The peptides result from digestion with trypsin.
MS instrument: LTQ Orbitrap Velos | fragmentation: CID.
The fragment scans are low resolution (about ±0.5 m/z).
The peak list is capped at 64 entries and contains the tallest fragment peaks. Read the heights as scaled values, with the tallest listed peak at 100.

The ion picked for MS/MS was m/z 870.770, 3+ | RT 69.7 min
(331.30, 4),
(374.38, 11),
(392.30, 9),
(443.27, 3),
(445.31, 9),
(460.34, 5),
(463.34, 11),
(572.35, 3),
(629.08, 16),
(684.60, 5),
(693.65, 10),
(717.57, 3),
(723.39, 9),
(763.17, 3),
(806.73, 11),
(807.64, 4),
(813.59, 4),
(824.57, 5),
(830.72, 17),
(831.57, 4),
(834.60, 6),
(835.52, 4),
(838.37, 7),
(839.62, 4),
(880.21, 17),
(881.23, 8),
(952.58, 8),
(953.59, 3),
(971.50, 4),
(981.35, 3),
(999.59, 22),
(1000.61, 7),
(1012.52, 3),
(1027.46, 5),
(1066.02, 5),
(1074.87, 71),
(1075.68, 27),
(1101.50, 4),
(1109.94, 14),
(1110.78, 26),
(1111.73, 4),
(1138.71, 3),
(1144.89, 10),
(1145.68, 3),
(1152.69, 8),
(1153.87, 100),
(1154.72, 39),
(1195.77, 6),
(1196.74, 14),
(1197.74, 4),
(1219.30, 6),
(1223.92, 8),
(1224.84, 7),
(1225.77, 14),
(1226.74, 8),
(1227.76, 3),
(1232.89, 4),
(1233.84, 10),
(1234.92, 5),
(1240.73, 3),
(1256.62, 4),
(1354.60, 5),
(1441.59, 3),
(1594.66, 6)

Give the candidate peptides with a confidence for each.
(+304.21)-SAPYEFPEESPIEQLEERR - almost certain

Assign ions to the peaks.
331.30 y2
460.34 y3
1256.62 y10
629.08 y10^2
693.65 y11^2
806.73 y13^2
880.21 y14^2
1074.87 y17^2
1109.94 y18^2
392.30 b1
463.34 b2
723.39 b4
999.59 b6
1225.77 b8
1354.60 b9
1441.59 b10
443.27 y3-NH3
572.35 y4-NH3
1152.69 y9-NH3
445.31 b2-H2O
1000.61 b6 M+1
1226.74 b8 M+1

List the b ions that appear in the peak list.
b1, b2, b4, b6, b8, b9 and b10.

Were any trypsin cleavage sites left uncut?
missed=1; after R18.